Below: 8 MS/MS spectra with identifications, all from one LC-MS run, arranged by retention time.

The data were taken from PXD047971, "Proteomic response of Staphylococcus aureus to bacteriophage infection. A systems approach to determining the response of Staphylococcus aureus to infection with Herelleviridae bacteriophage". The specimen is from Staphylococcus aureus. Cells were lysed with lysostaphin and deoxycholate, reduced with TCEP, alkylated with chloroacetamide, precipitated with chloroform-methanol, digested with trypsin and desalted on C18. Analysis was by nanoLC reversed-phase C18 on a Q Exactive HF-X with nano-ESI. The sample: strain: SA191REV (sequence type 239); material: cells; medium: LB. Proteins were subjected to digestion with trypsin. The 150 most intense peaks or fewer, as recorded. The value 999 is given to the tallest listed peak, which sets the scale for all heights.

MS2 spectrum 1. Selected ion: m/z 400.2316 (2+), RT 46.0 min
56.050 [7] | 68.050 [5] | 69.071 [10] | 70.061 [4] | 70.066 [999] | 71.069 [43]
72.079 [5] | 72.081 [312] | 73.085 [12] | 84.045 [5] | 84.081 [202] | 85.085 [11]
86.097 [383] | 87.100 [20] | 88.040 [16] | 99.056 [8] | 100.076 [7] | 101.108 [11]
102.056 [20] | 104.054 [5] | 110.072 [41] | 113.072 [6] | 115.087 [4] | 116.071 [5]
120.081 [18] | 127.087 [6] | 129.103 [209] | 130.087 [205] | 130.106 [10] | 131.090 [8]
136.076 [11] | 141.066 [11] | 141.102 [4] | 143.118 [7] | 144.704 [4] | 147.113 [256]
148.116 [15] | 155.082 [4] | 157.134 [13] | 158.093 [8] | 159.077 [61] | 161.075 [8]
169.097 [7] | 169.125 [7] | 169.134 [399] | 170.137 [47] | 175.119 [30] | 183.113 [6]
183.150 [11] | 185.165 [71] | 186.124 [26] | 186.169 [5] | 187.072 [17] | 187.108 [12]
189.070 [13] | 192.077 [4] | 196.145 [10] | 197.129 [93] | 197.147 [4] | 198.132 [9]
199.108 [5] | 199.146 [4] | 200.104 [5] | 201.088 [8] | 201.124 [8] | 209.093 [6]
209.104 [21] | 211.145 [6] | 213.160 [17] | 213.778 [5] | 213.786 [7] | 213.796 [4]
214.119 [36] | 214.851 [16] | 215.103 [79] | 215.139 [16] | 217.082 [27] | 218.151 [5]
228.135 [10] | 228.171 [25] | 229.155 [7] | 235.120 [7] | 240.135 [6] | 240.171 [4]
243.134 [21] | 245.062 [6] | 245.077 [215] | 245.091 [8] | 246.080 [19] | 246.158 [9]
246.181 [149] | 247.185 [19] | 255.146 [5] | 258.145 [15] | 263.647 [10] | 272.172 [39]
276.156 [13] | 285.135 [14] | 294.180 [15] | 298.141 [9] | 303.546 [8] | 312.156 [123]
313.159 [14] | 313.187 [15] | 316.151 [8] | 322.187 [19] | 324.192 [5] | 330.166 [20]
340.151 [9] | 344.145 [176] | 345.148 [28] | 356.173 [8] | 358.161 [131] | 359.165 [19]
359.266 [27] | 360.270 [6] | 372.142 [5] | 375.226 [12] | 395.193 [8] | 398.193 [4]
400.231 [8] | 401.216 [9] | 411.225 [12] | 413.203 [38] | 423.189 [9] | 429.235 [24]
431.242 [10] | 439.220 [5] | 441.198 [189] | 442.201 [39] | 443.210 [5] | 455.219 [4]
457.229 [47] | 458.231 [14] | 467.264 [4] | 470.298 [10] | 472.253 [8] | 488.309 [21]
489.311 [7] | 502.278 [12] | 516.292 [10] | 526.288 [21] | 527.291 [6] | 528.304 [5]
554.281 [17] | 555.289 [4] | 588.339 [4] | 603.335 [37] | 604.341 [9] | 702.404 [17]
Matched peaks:
y1: 147.113
y2: 246.181
y3: 359.266
y4: 488.309
y5: 603.335
y6: 702.404
b2: 197.129
b3: 312.156
b4: 441.198
b5: 554.281
y1-H2O: 129.103
y1-NH3: 130.087
y2-H2O: 228.171
y2-NH3: 229.155
y4-H2O: 470.298
b4-H2O: 423.189
a2: 169.134
a4: 413.203
a5: 526.288
prec 2+: 400.231
int(IV-CO): 185.165
int(VD-CO): 187.108
int(IV): 213.160
int(VD): 215.103
int(EI-CO): 215.139
int(DE-CO): 217.082
int(EI): 243.134
int(DE): 245.077
int(DEI-H2O): 340.151
int(VDE): 344.145
int(DEI): 358.161
int(VDEI): 457.229
imm P: 70.066
imm V: 72.081
imm E-H2O: 84.045
imm K-NH3: 84.081
imm L/I: 86.097
imm D: 88.040
imm K: 101.108
imm E: 102.056
imm P isotope: 71.069
imm V isotope: 73.085
imm K-NH3 isotope: 85.085
imm L/I isotope: 87.100
y1-H2O isotope: 130.106
y1-NH3 isotope: 131.090
y1 isotope: 148.116
a2 isotope: 170.137
int(IV-CO) isotope: 186.169
b2 isotope: 198.132
int(DE) isotope: 246.080
y2 isotope: 247.185
b3 isotope: 313.159
int(VDE) isotope: 345.148
int(DEI) isotope: 359.165
y3 isotope: 360.270
b4 isotope: 442.201
int(VDEI) isotope: 458.231
y4 isotope: 489.311
a5 isotope: 527.291
b5 isotope: 555.289
y5 isotope: 604.341
Sequences that fit:
1) PVDEIVK - very likely, 85%
2) something unlisted - long shot, 15%

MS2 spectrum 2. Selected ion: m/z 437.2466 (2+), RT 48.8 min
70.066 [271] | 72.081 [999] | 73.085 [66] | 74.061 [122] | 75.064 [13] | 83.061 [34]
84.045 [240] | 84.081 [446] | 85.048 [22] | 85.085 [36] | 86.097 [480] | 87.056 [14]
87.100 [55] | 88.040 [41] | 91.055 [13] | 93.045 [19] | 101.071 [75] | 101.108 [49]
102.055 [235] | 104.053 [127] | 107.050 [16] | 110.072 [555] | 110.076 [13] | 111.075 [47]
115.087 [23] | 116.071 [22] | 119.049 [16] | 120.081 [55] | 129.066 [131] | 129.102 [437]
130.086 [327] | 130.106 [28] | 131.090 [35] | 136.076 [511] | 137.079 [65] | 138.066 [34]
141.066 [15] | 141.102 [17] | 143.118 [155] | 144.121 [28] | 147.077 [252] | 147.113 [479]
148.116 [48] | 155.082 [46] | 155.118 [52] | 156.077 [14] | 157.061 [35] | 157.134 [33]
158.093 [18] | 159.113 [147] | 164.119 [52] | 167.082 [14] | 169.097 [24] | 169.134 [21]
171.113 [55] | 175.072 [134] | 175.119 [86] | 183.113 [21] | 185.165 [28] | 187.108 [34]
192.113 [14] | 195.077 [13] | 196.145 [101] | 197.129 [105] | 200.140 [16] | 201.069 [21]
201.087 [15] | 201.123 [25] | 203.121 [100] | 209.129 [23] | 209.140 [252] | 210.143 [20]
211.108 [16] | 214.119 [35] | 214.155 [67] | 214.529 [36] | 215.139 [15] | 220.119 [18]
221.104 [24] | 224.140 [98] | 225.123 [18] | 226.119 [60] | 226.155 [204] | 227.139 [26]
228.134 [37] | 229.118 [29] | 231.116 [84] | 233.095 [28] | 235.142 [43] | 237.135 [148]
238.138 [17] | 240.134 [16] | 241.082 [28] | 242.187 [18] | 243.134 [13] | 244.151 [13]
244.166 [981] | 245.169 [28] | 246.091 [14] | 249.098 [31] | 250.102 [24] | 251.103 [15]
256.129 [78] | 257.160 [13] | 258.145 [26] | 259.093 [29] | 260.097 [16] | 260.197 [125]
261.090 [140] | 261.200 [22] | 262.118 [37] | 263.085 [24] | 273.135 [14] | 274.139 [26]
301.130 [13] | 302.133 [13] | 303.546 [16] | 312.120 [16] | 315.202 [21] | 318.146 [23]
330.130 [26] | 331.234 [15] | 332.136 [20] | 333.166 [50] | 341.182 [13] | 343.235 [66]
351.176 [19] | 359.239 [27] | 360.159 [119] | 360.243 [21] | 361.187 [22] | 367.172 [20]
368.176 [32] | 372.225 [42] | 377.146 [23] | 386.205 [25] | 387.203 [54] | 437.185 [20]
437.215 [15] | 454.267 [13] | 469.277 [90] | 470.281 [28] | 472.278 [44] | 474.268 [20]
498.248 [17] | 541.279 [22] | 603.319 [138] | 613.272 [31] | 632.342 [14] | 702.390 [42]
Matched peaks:
y1: 147.113
y2: 244.166
y3: 315.202
y4: 372.225
y5: 469.277
y5 2+: 235.142
y6: 632.342
y1-H2O: 129.102
y1-NH3: 130.086
y2-H2O: 226.155
y2-NH3: 227.139
b2-H2O: 224.140
b2-NH3: 225.123
b3-H2O: 387.203
b5-H2O: 541.279
a1: 101.071
a2: 214.155
int(PGA): 226.119
int(YPG): 318.146
imm P: 70.066
imm Q-NH3: 84.045
imm K-NH3: 84.081
imm L/I: 86.097
imm K: 101.108
imm Y: 136.076
imm Q-NH3 isotope: 85.048
imm K-NH3 isotope: 85.085
imm L/I isotope: 87.100
y1-H2O isotope: 130.106
y1-NH3 isotope: 131.090
imm Y isotope: 137.079
y1 isotope: 148.116
y2 isotope: 245.169
y5 isotope: 470.281
Sequences that fit:
1) QLYPGAPK - near certain, 99%

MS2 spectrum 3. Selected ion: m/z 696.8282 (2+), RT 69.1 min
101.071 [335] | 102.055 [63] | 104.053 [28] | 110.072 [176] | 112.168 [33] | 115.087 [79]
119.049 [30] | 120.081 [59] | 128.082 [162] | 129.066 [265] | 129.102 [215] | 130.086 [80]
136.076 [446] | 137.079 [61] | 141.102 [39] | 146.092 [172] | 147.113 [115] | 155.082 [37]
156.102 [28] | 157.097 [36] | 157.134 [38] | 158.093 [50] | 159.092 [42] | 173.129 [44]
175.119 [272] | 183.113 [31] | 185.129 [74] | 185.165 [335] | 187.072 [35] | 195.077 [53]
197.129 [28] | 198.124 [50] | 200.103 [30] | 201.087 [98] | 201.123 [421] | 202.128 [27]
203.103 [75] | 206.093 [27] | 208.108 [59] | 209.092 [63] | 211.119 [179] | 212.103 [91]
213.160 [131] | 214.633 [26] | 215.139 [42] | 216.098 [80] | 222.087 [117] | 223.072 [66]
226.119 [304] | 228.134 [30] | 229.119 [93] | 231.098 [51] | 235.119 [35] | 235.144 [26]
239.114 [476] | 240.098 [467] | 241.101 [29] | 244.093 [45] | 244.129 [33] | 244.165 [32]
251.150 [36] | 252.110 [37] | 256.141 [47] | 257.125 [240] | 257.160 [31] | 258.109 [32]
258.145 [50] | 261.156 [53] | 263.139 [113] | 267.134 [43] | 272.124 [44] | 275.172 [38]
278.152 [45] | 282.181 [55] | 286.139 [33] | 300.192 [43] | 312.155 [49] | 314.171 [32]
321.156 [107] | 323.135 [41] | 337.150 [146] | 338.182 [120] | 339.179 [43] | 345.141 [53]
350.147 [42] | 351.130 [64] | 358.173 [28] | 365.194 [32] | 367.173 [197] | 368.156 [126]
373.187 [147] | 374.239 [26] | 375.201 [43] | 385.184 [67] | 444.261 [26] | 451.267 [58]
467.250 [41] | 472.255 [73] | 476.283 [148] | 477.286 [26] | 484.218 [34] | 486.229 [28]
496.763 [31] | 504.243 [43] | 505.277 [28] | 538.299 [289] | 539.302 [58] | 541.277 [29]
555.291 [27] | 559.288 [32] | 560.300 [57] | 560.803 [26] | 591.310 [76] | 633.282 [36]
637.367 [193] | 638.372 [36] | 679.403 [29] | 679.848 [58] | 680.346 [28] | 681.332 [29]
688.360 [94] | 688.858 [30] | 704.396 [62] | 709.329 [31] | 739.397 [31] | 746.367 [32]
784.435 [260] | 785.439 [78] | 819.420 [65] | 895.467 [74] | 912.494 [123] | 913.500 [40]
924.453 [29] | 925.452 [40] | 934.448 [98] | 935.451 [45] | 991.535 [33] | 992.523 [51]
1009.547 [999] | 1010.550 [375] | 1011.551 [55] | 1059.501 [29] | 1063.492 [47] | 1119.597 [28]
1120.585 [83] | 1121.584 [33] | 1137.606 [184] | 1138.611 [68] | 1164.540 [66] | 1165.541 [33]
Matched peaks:
y1: 175.119
y4: 476.283
y5: 591.310
y6: 704.396
y7: 819.420
y8: 934.448
y9: 1063.492
y10: 1164.540
b2: 229.119
y1-NH3: 158.093
b3-H2O: 312.155
a2: 201.123
imm E: 102.055
a2 isotope: 202.128
y4 isotope: 477.286
y8 isotope: 935.451
y10 isotope: 1165.541
Sequences that fit:
1) DITEDDIDTSLR - very likely, 90%

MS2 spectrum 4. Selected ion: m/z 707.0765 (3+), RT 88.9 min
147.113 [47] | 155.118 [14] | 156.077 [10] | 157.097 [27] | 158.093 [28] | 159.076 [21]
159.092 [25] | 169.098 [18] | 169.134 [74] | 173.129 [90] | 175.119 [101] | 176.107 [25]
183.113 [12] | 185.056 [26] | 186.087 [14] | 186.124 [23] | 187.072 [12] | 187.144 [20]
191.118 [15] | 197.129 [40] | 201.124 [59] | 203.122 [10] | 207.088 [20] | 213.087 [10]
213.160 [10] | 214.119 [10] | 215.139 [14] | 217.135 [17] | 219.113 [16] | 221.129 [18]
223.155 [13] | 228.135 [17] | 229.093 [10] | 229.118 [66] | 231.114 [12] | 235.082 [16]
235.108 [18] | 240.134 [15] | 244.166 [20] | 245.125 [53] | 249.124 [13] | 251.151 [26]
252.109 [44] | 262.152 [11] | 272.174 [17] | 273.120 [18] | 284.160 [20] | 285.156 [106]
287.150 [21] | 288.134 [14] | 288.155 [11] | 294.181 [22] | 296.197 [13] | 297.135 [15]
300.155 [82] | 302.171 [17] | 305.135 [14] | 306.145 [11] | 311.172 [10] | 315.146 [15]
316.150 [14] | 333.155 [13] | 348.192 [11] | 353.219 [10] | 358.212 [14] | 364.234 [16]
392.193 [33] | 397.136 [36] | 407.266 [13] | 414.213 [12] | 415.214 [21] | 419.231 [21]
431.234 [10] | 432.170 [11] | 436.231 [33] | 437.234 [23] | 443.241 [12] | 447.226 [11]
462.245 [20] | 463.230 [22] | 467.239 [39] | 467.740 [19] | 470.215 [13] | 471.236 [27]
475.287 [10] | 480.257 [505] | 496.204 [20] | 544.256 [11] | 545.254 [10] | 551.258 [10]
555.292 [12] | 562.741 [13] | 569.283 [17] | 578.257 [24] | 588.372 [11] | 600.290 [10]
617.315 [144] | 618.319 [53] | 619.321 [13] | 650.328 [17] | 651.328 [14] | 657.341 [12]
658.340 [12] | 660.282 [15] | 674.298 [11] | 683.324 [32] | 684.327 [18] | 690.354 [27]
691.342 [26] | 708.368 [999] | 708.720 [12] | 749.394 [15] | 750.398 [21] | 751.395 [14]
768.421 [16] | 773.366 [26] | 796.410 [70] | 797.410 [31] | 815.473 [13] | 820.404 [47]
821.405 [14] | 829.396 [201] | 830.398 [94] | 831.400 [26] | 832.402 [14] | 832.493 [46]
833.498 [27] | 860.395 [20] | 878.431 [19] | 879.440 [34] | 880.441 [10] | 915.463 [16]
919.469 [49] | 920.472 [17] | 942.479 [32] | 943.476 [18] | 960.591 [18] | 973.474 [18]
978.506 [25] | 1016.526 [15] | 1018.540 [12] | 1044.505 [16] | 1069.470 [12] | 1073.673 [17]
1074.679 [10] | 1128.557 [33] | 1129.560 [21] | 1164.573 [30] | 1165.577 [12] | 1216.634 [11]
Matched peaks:
y1: 147.113
y4: 475.287
y5: 588.372
y7: 832.493
y8: 960.591
y9: 1073.673
b2: 252.109
b4: 470.215
b5: 569.283
b6: 683.324
b7: 796.410
b8 2+: 467.239
y7-NH3: 815.473
b2-NH3: 235.082
b3-H2O: 305.135
b8-H2O: 915.463
a7: 768.421
b8 2+ isotope: 467.740
b6 isotope: 684.327
b7 isotope: 797.410
y7 isotope: 833.498
y9 isotope: 1074.679
Sequences that fit:
1) HNAFVNIHLIKPFLNTLK - very likely, 90%
Another precursor seems to contribute: FTGEVEVVDGGFR (2+, m/z 706.34): y1 175.119, b2 249.124, b3 306.145, y4 436.231, y5 551.258, y6 650.328, y7 749.394

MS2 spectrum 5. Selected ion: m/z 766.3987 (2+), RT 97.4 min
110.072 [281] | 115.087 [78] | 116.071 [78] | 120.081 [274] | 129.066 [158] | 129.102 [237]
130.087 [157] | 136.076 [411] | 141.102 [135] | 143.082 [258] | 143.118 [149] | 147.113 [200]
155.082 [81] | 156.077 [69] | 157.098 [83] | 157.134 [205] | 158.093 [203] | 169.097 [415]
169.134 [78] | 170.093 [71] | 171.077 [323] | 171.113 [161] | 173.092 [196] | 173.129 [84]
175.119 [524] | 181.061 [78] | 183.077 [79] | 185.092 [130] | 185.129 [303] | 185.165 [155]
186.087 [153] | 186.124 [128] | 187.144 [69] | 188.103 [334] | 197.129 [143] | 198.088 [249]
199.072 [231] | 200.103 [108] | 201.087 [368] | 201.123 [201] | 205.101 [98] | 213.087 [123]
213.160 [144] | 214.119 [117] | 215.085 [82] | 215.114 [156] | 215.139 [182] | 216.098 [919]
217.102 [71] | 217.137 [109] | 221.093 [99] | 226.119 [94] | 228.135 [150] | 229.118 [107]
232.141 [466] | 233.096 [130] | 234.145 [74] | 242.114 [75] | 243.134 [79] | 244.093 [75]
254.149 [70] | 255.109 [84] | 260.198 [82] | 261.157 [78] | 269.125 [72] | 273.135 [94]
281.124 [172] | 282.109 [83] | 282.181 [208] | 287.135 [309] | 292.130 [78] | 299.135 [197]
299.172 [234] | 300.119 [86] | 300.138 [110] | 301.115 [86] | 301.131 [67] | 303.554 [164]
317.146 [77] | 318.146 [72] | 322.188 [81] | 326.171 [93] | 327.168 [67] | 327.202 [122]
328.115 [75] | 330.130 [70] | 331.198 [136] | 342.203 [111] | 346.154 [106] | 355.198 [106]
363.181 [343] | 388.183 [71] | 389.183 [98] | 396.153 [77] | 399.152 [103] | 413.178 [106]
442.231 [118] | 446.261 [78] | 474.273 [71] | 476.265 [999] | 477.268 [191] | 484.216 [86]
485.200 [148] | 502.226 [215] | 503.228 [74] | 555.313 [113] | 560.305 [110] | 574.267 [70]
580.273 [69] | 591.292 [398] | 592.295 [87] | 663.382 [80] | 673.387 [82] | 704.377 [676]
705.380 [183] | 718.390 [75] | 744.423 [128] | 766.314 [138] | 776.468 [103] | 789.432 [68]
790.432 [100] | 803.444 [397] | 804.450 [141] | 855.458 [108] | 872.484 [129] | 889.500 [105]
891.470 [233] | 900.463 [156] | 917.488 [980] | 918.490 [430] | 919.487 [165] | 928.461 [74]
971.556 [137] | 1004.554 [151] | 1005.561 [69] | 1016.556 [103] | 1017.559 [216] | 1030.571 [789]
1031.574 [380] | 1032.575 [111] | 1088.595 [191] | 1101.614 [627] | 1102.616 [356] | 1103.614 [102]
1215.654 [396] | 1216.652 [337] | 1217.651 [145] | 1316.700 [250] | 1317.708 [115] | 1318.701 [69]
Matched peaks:
y1: 175.119
y2: 232.141
y3: 363.181
y4: 476.265
y5: 591.292
y6: 704.377
y7: 803.444
y8: 917.488
y9: 1030.571
y10: 1101.614
y11: 1215.654
y12: 1316.700
b2: 216.098
b3: 317.146
b5: 502.226
y1-NH3: 158.093
y2-NH3: 215.114
y3-NH3: 346.154
y5-NH3: 574.267
y8-NH3: 900.463
b2-H2O: 198.088
b2-NH3: 199.072
b3-H2O: 299.135
b3-NH3: 300.119
b4-H2O: 413.178
b5-H2O: 484.216
b5-NH3: 485.200
a2: 188.103
int(AL-CO): 157.134
int(AL): 185.129
int(VL-CO): 185.165
int(NA): 186.087
int(NV-CO): 186.124
int(LD-CO): 201.123
int(VL): 213.160
int(NV): 214.119
int(LN): 228.135
int(LD): 229.118
int(TNA-H2O): 269.125
int(TNA): 287.135
int(NAL): 299.172
int(LNV): 327.202
int(LDI): 342.203
int(TTNA): 388.183
int(NVLD): 442.231
b2 isotope: 217.102
y4 isotope: 477.268
b5 isotope: 503.228
y5 isotope: 592.295
y6 isotope: 705.380
y7 isotope: 804.450
y8 isotope: 918.490
y8 2nd isotope: 919.487
y9 isotope: 1031.574
y9 2nd isotope: 1032.575
y10 isotope: 1102.616
y10 2nd isotope: 1103.614
y11 isotope: 1216.652
y11 2nd isotope: 1217.651
y12 isotope: 1317.708
y12 2nd isotope: 1318.701
Sequences that fit:
1) NTTNALNVLDIMGR - near certain, 99%

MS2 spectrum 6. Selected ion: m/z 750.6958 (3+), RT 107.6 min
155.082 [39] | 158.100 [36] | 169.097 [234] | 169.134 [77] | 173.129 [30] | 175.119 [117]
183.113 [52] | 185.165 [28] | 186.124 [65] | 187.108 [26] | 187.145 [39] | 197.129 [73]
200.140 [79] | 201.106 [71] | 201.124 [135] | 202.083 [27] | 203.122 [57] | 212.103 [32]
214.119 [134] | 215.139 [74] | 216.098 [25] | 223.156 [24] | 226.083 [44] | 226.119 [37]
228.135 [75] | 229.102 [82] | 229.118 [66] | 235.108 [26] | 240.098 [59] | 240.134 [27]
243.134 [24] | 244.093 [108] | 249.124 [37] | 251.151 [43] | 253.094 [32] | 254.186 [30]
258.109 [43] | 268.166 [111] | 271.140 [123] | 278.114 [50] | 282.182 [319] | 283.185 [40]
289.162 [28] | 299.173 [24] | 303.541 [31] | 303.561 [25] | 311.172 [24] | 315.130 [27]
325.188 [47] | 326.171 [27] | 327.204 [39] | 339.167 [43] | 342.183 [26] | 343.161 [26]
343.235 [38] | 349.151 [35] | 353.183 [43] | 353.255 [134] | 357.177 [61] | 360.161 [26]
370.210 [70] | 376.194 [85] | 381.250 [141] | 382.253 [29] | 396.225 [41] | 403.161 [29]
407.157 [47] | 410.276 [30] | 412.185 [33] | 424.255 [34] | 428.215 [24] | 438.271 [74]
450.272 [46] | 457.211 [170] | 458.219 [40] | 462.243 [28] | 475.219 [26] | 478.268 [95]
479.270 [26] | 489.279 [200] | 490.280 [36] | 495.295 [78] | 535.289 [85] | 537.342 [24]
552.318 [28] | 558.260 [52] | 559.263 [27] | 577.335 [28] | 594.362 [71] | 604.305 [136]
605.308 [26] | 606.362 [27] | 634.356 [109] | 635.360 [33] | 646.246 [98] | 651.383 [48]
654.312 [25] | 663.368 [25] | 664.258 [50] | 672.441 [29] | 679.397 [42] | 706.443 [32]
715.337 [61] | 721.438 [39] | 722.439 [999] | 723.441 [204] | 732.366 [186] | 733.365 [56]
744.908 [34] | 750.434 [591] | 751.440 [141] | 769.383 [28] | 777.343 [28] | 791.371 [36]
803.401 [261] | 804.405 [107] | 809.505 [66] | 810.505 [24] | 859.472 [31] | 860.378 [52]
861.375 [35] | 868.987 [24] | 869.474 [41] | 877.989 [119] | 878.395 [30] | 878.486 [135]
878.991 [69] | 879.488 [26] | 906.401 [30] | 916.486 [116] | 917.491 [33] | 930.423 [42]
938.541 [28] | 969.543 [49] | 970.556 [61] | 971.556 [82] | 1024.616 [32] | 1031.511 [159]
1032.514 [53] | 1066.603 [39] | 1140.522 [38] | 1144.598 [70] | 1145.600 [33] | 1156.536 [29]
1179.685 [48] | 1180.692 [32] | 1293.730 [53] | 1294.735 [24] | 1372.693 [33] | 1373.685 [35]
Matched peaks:
y1: 175.119
y2: 289.162
y3: 376.194
y4: 489.279
y5: 604.305
y6: 732.366
y7: 803.401
y8: 916.486
y9: 1031.511
y10: 1144.598
y12: 1372.693
b2: 258.109
b5: 664.258
b6: 777.343
b7: 878.395
y6-NH3: 715.337
b2-H2O: 240.098
b3-H2O: 403.161
b5-H2O: 646.246
b7-H2O: 860.378
int(AQD): 315.130
int(NEI-H2O): 339.167
int(PML): 342.183
int(NEI): 357.177
int(MLD): 360.161
int(YNE): 407.157
int(DLAQ): 428.215
int(PMLD): 457.211
int(PMLD) isotope: 458.219
y4 isotope: 490.280
y5 isotope: 605.308
y6 isotope: 733.365
y7 isotope: 804.405
b7-H2O isotope: 861.375
y8 isotope: 917.491
y9 isotope: 1032.514
y10 isotope: 1145.600
y12 isotope: 1373.685
Sequences that fit:
1) EQYNEITPMLDLAQDLSNR - near certain, 99%

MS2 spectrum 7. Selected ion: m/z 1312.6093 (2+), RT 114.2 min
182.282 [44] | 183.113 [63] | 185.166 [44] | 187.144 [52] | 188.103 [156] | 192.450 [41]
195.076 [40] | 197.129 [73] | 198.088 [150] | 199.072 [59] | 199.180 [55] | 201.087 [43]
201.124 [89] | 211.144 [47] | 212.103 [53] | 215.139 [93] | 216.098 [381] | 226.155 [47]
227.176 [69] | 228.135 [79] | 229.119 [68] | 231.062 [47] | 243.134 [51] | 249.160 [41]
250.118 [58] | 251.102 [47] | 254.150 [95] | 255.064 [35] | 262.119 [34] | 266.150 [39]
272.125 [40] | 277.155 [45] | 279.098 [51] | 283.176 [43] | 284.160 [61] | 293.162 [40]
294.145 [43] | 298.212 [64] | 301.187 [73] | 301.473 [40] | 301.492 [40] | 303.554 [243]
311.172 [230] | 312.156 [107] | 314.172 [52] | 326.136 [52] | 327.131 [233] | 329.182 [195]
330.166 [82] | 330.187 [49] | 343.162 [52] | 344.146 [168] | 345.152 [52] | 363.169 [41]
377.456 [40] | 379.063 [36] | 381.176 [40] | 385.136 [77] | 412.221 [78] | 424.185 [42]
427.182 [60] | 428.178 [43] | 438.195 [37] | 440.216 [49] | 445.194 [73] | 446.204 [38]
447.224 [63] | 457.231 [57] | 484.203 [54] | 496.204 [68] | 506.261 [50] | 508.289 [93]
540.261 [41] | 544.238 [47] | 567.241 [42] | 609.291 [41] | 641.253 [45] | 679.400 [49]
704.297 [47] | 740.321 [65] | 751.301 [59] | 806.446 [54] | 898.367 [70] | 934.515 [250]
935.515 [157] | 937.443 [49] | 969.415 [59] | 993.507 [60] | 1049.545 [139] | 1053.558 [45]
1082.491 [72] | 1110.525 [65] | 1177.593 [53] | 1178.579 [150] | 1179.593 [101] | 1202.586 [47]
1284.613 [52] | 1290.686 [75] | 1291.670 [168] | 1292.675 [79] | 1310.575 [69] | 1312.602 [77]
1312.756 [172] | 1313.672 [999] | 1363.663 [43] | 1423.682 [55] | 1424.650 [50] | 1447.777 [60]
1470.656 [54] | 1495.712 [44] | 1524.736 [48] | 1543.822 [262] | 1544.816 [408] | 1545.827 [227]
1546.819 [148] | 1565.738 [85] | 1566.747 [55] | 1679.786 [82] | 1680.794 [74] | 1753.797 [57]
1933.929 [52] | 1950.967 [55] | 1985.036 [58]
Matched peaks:
y4: 447.224
y7: 751.301
y8: 898.367
y9: 969.415
y10: 1082.491
y17: 1753.797
b2: 231.062
b6-H2O: 641.253
b7-H2O: 740.321
b15-H2O: 1524.736
prec 2+: 1312.602
Sequences that fit:
1) DDQNVSVIVLTGEGDLAFC(+57.02)SGGDQK - very likely, 90%

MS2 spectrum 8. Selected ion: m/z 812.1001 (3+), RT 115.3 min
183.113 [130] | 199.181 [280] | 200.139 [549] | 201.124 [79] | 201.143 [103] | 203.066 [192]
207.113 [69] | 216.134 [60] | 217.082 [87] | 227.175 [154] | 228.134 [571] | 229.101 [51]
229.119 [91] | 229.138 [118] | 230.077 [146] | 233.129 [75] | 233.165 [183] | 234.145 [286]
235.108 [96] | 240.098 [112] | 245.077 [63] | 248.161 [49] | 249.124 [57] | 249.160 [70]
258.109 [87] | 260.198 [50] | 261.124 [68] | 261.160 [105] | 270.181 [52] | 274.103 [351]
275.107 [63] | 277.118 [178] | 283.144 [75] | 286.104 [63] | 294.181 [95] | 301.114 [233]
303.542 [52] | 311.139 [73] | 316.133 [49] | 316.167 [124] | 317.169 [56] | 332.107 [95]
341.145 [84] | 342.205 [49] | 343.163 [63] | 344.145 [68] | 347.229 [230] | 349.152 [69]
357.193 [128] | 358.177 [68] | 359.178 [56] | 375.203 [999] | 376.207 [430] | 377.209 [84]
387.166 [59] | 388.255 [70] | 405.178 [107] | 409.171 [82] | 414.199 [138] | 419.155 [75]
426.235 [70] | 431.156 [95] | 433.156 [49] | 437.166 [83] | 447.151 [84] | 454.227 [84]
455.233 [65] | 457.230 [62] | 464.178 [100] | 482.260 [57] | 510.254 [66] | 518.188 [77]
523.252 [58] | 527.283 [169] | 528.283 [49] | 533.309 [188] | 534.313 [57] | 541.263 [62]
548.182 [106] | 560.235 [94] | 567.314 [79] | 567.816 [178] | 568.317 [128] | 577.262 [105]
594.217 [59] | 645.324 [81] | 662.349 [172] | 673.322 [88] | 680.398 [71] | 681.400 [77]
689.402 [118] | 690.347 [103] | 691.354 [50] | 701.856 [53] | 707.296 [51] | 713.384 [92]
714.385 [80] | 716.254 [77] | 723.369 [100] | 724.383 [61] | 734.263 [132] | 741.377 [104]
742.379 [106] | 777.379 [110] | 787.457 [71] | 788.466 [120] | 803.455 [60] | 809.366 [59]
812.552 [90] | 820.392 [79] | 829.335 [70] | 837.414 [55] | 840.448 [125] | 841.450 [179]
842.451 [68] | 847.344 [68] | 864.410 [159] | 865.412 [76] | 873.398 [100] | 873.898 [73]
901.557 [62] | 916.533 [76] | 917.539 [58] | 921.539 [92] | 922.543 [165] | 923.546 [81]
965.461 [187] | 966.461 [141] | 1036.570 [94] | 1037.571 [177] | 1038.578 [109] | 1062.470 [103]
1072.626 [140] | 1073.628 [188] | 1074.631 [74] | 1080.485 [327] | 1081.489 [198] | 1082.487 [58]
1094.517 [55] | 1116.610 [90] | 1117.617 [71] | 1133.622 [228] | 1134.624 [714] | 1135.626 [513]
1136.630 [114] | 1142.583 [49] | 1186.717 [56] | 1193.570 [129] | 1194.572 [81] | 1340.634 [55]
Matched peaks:
y2: 260.198
y4: 388.255
y7: 689.402
y8: 788.466
y9: 901.557
b3: 357.193
b7: 787.457
b10: 1142.583
b12 2+: 701.856
Sequences that fit:
1) KPMILFGHMSPYMIVGMIGAIK - very likely, 90%
Another precursor seems to contribute: IIDNAYFEQFLDTSDEWISK (3+, m/z 812.05): b2 227.175, y2 234.145, b3 342.205, y3 347.229, b5 527.283, y4 533.309, y5 662.349, b6 690.347, y6 777.379, b7 837.414, y7 864.410, y8 965.461, b8 966.461, y9 1080.485, b9 1094.517, y10 1193.570, y11 1340.634